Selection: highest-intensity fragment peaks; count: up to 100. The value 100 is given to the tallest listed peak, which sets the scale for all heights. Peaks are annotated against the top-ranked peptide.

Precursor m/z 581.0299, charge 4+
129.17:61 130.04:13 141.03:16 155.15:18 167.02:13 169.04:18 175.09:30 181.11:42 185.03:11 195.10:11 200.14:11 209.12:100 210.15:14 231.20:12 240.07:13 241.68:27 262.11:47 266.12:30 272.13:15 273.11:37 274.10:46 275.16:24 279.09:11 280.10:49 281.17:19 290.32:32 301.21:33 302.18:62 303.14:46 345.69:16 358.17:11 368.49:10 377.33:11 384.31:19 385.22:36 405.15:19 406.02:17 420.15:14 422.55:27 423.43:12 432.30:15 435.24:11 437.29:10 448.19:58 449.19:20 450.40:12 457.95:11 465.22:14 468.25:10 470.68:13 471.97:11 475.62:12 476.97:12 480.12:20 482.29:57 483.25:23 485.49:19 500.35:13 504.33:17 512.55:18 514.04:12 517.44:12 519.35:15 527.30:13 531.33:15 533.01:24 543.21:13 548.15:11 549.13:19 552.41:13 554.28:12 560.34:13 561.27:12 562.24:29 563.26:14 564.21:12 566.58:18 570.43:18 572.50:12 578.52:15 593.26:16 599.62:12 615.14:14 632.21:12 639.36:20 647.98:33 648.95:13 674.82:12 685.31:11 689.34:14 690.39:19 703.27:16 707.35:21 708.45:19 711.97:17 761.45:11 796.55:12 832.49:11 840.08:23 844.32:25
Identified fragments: 175.09: y1; 181.11: a2; 209.12: b2; 262.11: b3-H2O; 273.11: b6++; 280.10: b3; 290.32: y5++; 385.22: y3; 448.19: b5; 449.19: b5 13C; 482.29: y4; 483.25: y4 13C; 543.21: b11++ or b12-H3PO4++; 632.21: b7; 685.31: b8-H2O; 689.34: y6-H2O; 690.39: y6-NH3 or b14-H3PO4++; 703.27: b8; 707.35: y6
Best candidate: HAAPAPSAKSS(ph)PS(ph)KHQPPPIR 0.40; or HAAPAPSAKS(ph)S(ph)PSKHQPPPIR 0.35; or HAAPAPSAKS(ph)SPS(ph)KHQPPPIR 0.20
Localization is not certain.

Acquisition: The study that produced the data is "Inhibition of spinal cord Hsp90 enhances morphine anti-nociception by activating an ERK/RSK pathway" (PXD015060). The sample comes from Mus musculus. The instrument used was Orbitrap Fusion Lumos. Fragment tolerance: 0.5 m/z.